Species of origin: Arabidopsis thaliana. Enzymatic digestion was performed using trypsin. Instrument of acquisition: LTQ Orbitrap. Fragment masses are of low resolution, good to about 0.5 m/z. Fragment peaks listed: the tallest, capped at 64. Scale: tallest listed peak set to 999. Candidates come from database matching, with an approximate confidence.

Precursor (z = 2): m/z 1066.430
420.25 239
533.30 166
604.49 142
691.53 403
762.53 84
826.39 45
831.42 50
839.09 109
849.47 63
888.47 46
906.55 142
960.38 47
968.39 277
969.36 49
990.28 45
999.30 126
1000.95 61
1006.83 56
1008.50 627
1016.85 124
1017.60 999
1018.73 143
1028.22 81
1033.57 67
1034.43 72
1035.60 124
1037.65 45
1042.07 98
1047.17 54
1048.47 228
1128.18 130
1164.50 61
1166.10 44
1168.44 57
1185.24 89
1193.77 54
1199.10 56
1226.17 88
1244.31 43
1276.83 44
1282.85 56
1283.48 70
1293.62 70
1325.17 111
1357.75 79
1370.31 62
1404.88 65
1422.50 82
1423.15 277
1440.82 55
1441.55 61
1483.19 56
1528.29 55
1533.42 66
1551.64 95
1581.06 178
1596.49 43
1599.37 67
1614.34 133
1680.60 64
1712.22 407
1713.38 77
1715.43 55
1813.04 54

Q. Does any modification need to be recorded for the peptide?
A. Yes, it has acetylation on the N-terminus and phosphorylation on S1.

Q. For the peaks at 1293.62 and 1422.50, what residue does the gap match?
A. The match is glutamate (E): gap 128.88, residue mass 129.04.

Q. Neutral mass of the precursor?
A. 2130.845 Da, which is the difference m/z − 1.00728 multiplied by 2.

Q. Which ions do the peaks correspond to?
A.
| m/z | ion |
|---|---|
| 420.25 | y4 |
| 533.30 | y5 |
| 604.49 | y6 |
| 691.53 | y7 |
| 762.53 | y8 |
| 849.47 | y9 |
| 906.55 | y10 |
| 1035.60 | y11 |
| 1164.50 | y12 |
| 1293.62 | y13 |
| 1422.50 | y14 |
| 1551.64 | y15 |
| 1680.60 | y16 |
| 839.09 | b6 |
| 968.39 | b7 |
| 1283.48 | b10 |
| 1370.31 | b11 |
| 1441.55 | b12 |
| 831.42 | y9-H2O |
| 999.30 | b8-H3PO4 |
| 1017.60 | precursor-H3PO4++ |
| 969.36 | b7 isotope |

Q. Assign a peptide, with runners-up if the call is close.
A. [Acetyl]-S[Phospho]EIEEEEEEGSASAITGSR
Certainty: confident

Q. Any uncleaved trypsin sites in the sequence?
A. No, none.

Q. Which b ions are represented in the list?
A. b6, b7, b10, b11 and b12.